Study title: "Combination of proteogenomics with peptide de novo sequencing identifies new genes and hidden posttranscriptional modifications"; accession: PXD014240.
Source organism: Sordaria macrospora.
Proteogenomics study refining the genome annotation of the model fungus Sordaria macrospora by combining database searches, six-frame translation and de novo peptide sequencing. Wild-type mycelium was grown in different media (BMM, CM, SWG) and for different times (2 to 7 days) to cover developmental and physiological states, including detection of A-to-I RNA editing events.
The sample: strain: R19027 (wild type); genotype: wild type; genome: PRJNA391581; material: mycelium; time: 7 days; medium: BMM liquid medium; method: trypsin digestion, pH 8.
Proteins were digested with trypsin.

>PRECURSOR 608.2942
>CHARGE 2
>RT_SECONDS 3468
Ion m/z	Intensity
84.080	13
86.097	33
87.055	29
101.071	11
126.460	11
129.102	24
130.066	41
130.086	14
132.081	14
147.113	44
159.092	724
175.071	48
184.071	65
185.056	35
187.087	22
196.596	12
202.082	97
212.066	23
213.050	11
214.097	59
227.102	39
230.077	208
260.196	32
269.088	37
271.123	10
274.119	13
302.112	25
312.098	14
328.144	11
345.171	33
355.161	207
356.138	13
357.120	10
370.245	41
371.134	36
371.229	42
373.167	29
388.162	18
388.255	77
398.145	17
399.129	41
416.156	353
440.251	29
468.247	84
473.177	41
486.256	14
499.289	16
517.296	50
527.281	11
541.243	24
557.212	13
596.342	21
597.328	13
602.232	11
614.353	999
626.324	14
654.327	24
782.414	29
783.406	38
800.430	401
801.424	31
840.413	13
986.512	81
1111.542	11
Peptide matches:
* NDWWPEQLK 99%
Theoretical neutral mass: 1214.5720 Da
Precursor mass error: +1.5 ppm
Matched intensity: 86%
Bond coverage: 7 of 8
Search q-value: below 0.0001
Source protein: Catalase-peroxidase (katG, A0A8S8ZXI8)
Protein's organism: Sordaria macrospora
Precursor neutral mass: 1214.574 Da
Residues the ladder does not order: N1-D2
Explained peaks: 614.353 (y5) | 159.092 (W immonium) | 800.430 (y6) | 416.156 (b3) | 230.077 (b2) | 355.161 (internal PEQ) | 202.082 (a2) | 468.247 (internal PEQL) | 986.512 (y7) | 388.255 (y3) | 517.296 (y4) | 147.113 (y1) | 371.229 (y3-NH3) | 399.129 (b3-NH3) | 370.245 (y3-H2O) | 227.102 (internal PE) | 783.406 (y6-NH3) | 345.171 (internal WW-CO) | 86.097 (L/I immonium) | 260.196 (y2) | 373.167 (internal WW) | 782.414 (y6-H2O) | 87.055 (a1) | 302.112 (internal DW) | 541.243 (internal WPEQ) | 129.102 (y1-H2O) | 212.066 (b2-H2O) | 596.342 (y5-H2O) | 388.162 (a3) | 398.145 (b3-H2O) | 499.289 (y4-H2O) | 130.086 (y1-NH3) | 84.080 (K-NH3 immonium) | 597.328 (y5-NH3) | 274.119 (internal DW-CO) | 213.050 (b2-NH3) | 101.071 (Q immonium) | 602.232 (b4)